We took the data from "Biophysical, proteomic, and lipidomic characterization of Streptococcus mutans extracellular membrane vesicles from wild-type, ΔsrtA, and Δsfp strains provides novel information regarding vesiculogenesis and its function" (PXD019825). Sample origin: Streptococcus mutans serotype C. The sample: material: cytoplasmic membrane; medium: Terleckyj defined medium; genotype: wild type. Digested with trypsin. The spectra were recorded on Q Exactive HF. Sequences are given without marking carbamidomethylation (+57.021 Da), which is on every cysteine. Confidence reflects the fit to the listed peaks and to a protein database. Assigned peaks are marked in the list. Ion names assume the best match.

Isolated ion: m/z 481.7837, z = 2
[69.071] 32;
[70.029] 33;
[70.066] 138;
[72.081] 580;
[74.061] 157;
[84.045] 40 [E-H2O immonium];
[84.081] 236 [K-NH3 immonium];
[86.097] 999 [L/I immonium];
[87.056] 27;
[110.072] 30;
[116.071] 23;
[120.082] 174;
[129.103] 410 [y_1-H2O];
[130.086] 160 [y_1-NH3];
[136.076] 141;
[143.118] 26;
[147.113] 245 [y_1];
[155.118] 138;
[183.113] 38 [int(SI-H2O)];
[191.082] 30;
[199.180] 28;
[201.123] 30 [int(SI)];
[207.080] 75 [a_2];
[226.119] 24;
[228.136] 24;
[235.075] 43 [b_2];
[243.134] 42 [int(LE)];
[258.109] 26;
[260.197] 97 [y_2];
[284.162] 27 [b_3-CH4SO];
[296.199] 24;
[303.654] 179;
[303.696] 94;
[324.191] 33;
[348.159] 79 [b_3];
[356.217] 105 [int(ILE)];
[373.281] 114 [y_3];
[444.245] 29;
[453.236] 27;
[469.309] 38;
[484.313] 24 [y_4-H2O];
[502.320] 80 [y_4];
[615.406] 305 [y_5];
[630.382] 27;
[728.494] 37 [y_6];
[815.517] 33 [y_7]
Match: M[Oxidation]SILELLK
Match confidence: 99%
Also possible: nothing close
Mods: oxidation on M1; Precursor mass error: +1.1 ppm; Explained intensity: 61%; Cleavages seen: 7 of 7; Taxon: Streptococcus mutans